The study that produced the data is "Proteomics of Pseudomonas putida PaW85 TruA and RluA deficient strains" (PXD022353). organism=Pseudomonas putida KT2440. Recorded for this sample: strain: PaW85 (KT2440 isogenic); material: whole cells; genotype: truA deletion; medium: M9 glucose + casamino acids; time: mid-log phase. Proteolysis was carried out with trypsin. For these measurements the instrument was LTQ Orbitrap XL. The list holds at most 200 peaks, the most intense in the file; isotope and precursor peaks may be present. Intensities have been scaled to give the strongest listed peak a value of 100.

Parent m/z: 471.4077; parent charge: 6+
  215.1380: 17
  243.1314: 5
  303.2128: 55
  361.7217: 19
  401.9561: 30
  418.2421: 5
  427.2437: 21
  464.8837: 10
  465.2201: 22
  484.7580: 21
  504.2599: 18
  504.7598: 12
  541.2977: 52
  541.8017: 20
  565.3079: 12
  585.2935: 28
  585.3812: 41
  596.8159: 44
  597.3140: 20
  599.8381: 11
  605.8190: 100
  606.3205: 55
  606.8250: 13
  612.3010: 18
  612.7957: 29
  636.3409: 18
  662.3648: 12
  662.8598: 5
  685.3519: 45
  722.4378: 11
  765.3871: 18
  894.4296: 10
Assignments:
- 215.1380: internal IE-CO
- 243.1314: internal IE
- 361.7217: y6^2
- 427.2437: y7^2
- 484.7580: y8^2
- 541.2977: y9^2
- 541.8017: y9^2+i
- 585.2935: y14^3
- 585.3812: y5
- 596.8159: y10-H2O^2
- 597.3140: y10-H2O^2+i
- 605.8190: y10^2
- 606.3205: y10^2+i
- 606.8250: y10^2+2i
- 662.3648: y11^2
- 685.3519: b7
- 722.4378: y6
Top candidate: LKEAGADINTGEDWIELDMHGKRPK, probability 90%
Modified residues: none; Chemical formula: C122H195N35O40S; Mass error: +0.1 ppm; Explained intensity: 66%; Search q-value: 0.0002; Taxon: Pseudomonas putida; Residues the ladder does not order: L1-D7, I8-G11, E12-W14, G21-K25
Likely co-fragmented peptide: WSELEEAFDKR (3+), giving y2 303.2128, y3 418.2421, y4 565.3079, y5 636.3409, y6 765.3871, y7 894.4296